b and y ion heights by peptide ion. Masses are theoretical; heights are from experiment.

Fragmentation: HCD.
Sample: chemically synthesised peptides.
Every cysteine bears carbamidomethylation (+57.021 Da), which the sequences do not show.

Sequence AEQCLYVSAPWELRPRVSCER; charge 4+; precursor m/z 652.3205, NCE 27
"1003.007","3" y16++|"921.476","4" y15++|"871.941","7" y14++|"845.746","2" y20+++|"828.425","1" y13++|"802.732","54" y19+++|"792.907","6" y12++|"765.324","2" b6|"760.046","79" y18+++|"706.702","51" y17+++
"669.007","100" y16+++|"614.653","54" y15+++|"602.260","2" b5|"586.819","4" y9++|"581.630","44" y14+++|"552.619","8" y13+++|"528.940","3" y12+++|"489.176","7" b4|"452.227","1" y7++|"329.146","11" b3
"201.087","23" b2|"175.119","7" y1

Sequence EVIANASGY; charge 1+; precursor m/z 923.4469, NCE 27
"742.373","7" b8|"695.336","19" y7|"685.352","18" b7|"598.320","100" b6|"582.252","35" y6|"527.282","37" b5|"511.215","33" y5|"413.239","39" b4|"397.172","25" y4|"342.202","56" b3
"326.135","35" y3|"239.103","8" y2|"229.118","48" b2|"182.081","7" y1

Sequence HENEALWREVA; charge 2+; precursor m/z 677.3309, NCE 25
"1216.596","47" y10|"1087.553","69" y9|"973.510","12" y8|"880.395","5" b7|"844.468","17" y7|"773.430","12" y6|"694.315","13" b6|"660.346","15" y5|"632.807","100" b10++|"583.273","23" b9++
"581.231","8" b5|"518.752","7" b8++|"510.194","12" b4|"474.267","10" y4|"381.152","5" b3|"267.109","52" b2

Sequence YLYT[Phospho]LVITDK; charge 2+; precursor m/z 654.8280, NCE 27
"1032.501","94" y8|"869.438","18" y7|"688.424","27" y6|"575.340","45" y5|"573.296","27" y9++|"516.754","20" y8++|"476.271","51" y4|"440.218","11" b3|"363.187","44" y3|"277.155","100" b2
"147.113","28" y1

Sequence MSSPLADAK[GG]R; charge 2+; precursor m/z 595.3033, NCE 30
"1058.559","19" y9|"971.527","18" y8|"884.495","66" y7|"787.442","30" y6|"674.358","74" y5|"603.321","33" y4|"529.783","2" y9++|"516.249","2" b5|"488.294","15" y3|"486.267","34" y8++
"442.751","100" y7++|"417.257","4" y2|"403.165","2" b4|"394.225","4" y6++|"306.112","5" b3|"219.080","9" b2|"175.119","5" y1

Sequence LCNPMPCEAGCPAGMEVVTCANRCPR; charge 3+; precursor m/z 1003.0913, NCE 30
"1368.551","7" b24++|"1367.576","5" y24++|"1310.554","26" y23++|"1262.028","5" y22++|"1196.508","100" y21++|"1147.981","5" y20++|"1067.966","7" y19++|"1003.445","51" y18++|"967.926","15" y17++|"939.416","3" y16++
"859.400","13" y15++|"775.355","2" y13++|"616.258","4" b5|"485.218","8" b4|"388.165","10" b3|"274.122","14" b2

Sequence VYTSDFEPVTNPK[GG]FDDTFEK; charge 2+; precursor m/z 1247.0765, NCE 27
"1780.839","10" y14|"1651.796","100" y13|"1554.743","4" y12|"1455.675","30" y11|"1354.627","25" y10|"1253.568","9" b11|"1240.584","71" y9|"1197.542","5" y19++|"1139.526","4" b10|"1116.011","11" y18++
"1065.487","11" y17++|"1038.478","12" b9|"901.394","16" y7|"842.357","35" b7|"826.402","19" y13++|"754.325","12" y6|"713.314","10" b6|"639.298","8" y5|"566.246","10" b5|"524.271","9" y4
"364.187","5" b3|"263.139","8" b2

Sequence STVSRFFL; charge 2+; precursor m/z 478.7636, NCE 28
"869.488","4" y7|"768.440","100" y6|"678.357","14" b6|"669.372","81" y5|"582.340","7" y4|"531.289","8" b5|"426.239","2" y3|"384.724","5" y6++|"279.170","6" y2|"189.087","32" b2
"132.102","33" y1

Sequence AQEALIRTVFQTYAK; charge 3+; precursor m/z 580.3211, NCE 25
"856.456","1" y7|"834.459","3" y14++|"770.430","100" y13++|"757.388","5" y6|"705.909","25" y12++|"670.390","9" y11++|"613.848","7" y10++|"557.306","4" y9++|"482.261","1" y4|"329.146","3" b3
"200.103","15" b2|"147.113","2" y1

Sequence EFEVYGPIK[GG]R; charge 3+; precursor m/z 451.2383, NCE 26
"847.478","25" y6|"725.314","3" b6|"684.415","76" y5|"627.394","54" y4|"538.298","4" y8++|"530.341","19" y3|"505.229","4" b4|"473.777","20" y7++|"424.243","100" y6++|"417.257","30" y2
"406.161","5" b3|"342.711","74" y5++|"314.200","89" y4++|"277.118","8" b2|"209.132","2" y2++|"175.119","14" y1

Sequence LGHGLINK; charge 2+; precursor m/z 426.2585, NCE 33
"738.426","17" y7|"705.404","5" b7|"681.404","12" y6|"591.361","20" b6|"544.345","70" y5|"487.324","8" y4|"478.277","87" b5|"374.240","19" y3|"369.716","44" y7++|"365.193","61" b4
"341.206","87" y6++|"308.172","68" b3|"261.156","62" y2|"244.166","35" y4++|"171.113","13" b2|"147.113","100" y1

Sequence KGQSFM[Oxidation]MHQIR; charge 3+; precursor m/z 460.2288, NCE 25
"625.792","100" y10++|"553.320","25" y4|"533.252","12" y8++|"416.262","25" y3|"175.119","12" y1